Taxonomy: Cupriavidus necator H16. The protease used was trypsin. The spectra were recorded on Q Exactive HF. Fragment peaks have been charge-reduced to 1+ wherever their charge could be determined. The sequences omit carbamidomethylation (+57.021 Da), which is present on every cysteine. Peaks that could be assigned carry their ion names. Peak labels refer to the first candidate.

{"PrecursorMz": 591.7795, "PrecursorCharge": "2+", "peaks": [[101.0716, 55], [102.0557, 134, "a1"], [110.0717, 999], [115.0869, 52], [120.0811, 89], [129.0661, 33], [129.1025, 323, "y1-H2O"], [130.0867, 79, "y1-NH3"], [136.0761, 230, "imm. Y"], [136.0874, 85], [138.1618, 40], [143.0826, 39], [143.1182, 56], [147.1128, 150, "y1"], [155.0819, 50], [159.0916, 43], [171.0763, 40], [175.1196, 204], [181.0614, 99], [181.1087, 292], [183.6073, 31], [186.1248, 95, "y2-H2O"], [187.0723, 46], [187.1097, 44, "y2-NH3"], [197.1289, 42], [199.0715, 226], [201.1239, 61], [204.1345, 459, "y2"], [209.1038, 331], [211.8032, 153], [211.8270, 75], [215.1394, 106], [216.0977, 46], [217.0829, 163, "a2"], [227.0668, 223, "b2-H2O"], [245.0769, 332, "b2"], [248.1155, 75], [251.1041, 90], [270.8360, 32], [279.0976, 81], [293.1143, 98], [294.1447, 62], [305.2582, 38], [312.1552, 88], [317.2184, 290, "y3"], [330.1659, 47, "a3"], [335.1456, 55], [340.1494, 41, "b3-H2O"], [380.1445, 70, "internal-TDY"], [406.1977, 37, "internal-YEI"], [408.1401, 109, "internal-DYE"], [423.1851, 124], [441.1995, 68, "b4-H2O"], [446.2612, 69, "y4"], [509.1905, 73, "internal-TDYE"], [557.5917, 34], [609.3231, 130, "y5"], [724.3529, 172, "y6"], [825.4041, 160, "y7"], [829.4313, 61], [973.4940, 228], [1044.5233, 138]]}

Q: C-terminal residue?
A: K, that is, lysine.

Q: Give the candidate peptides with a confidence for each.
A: EDLTDYEIGK [99%]

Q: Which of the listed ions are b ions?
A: b2.